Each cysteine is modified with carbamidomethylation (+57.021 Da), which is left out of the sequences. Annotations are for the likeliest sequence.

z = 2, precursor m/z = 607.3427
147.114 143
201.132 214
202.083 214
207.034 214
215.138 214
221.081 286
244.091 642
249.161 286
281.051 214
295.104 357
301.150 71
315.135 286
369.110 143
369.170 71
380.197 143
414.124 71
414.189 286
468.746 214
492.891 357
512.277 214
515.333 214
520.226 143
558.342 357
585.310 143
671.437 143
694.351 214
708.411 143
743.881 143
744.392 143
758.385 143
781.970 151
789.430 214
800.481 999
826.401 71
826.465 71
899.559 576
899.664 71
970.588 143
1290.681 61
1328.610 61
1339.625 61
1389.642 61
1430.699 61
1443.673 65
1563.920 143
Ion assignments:
147.114,y1 +K
671.437,y6
800.481,y7 +E
899.559,y8 +V
970.588,y9 +A
244.091,b3 +DGA
315.135,b4 +A
414.189,b5 +V
Suggested sequence: DGAAVEINALLK
Confidence: very likely
Competing matches: none close
Mods: none
Monoisotopic mass: 1212.6714 Da
Explained intensity: 35%
Measured neutral mass: 1212.671 Da
Residues whose order the peaks leave open: D1-A3, I7-L11

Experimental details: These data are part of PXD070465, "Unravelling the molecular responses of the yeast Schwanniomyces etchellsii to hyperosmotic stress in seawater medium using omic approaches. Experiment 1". The proteins had been digested by trypsin. Acquired on TripleTOF 6600+.